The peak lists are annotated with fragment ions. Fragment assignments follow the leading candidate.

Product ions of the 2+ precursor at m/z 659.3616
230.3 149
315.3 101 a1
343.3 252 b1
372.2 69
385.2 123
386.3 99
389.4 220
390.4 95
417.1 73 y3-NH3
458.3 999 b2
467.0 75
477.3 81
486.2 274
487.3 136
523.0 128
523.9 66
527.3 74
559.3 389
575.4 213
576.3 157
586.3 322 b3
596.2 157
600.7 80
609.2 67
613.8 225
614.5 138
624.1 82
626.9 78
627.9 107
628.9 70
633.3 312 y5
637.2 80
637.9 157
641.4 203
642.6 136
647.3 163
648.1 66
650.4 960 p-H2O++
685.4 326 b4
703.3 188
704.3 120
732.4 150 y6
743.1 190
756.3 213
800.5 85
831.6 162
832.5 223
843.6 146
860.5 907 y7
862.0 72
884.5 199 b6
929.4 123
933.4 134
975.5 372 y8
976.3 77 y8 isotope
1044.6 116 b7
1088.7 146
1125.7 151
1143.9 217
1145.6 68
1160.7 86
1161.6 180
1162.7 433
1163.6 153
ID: [+229.1629]-IDQVAQC[+57.0215]VR
Match probability: 0.99
Also possible: nothing close
Mods: a TMT 6/10/11-plex tag on the N-terminus and carbamidomethylation on C7
Monoisotopic mass: 1316.7074 Da
Error: +1.0 ppm
Explained intensity: 42%
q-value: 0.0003
Protein match: 26S proteasome non-ATPase regulatory subunit 13 A (PAPYR_327, A0ABQ8UW10)
Precursor neutral mass: 1316.709 Da
Order not shown by the fragments: A5-Q6, V8-R9

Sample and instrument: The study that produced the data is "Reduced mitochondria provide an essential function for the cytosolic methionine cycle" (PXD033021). organism=Paratrimastix pyriformis. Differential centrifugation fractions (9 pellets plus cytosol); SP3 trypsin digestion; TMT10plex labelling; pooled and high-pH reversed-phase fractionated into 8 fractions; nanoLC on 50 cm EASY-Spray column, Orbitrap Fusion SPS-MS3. The proteins were cleaved with trypsin. Acquisition details: instrument Orbitrap Fusion, fragmentation CID. The fragment scans are low resolution (about ±0.5 m/z).